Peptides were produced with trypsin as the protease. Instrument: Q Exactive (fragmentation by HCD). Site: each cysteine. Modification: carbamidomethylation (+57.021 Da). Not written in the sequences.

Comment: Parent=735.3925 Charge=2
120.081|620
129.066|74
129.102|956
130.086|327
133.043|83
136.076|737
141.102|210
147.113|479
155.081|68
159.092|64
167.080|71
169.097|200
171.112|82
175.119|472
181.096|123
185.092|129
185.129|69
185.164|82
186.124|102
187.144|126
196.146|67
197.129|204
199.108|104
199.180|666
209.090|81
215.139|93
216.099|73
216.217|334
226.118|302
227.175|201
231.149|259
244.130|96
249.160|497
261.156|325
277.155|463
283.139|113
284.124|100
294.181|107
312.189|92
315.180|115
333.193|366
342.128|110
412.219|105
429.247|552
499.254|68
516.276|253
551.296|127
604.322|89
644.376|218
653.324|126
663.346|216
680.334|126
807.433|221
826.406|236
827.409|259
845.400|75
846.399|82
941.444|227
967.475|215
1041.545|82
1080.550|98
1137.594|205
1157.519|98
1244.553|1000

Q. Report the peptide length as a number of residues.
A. 13 residues long.

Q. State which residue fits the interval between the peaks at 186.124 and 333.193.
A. Gap: 147.069 | Match: phenylalanine (F) | Residue mass: 147.068

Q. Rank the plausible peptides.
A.
1) KGFPTIYFSPANK	99%

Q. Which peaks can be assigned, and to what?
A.
  129.102 y(1)-H2O
  136.076 immonium Y
  120.081 immonium F
  429.247 y(4)
  147.113 y(1)
  333.193 b(3)
  130.086 y(1)-NH3
  261.156 y(2)
  516.276 y(5)
  826.406 y(7)
  807.433 b(7)
  644.376 b(6)
  663.346 y(6)
  1137.594 y(10)
  169.097 b(2)-NH3
  315.180 b(3)-H2O
  283.139 PAN internal
  294.181 PTI-H2O internal
  412.219 y(4)-NH3
  186.124 b(2)
  244.130 y(2)-NH3
  312.189 PTI internal
  1041.545 b(9)
  499.254 y(5)-NH3